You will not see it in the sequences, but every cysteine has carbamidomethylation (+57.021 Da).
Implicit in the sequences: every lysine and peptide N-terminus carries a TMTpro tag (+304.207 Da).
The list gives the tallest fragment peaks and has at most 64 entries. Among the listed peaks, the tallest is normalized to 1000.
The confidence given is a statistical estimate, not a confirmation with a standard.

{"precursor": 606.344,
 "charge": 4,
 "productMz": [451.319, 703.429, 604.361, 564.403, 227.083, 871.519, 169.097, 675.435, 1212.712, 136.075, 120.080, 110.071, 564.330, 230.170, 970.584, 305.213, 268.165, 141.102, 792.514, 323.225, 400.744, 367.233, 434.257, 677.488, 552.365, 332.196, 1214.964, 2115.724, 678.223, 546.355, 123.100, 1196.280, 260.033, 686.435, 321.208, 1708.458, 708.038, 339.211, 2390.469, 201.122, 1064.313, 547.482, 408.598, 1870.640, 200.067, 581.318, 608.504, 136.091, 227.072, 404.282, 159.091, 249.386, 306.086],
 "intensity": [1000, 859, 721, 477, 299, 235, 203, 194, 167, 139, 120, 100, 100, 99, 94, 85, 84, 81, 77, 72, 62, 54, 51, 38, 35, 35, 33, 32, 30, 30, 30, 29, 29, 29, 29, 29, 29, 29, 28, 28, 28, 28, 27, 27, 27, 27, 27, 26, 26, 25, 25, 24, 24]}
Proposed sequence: ELGVPAVVGCGDATDLLK (99%)
Molecular formula: C94[13C]14H182N22[15N]4O33S
Calculated mass: 2421.3434 Da
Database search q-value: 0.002
Identified fragments:
| m/z | ion |
|---|---|
| 141.102 | internal PA-CO |
| 169.097 | internal PA |
| 268.165 | internal VPA |
| 305.213 | tag ion |
| 367.233 | internal LGVP |
| 434.257 | b1 |
| 451.319 | y1 |
| 564.403 | y2 |
| 604.361 | b3 |
| 675.435 | a4 |
| 677.488 | y3 |
| 703.429 | b4 |
| 792.514 | y4 |
| 871.519 | b6 |
| 970.584 | b7 |

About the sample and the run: Protein cleavage by trypsin. Instrument | Orbitrap Exploris 480. These are deconvoluted peaks, so an ion of higher charge, the precursor included, can appear at its 1+ m/z.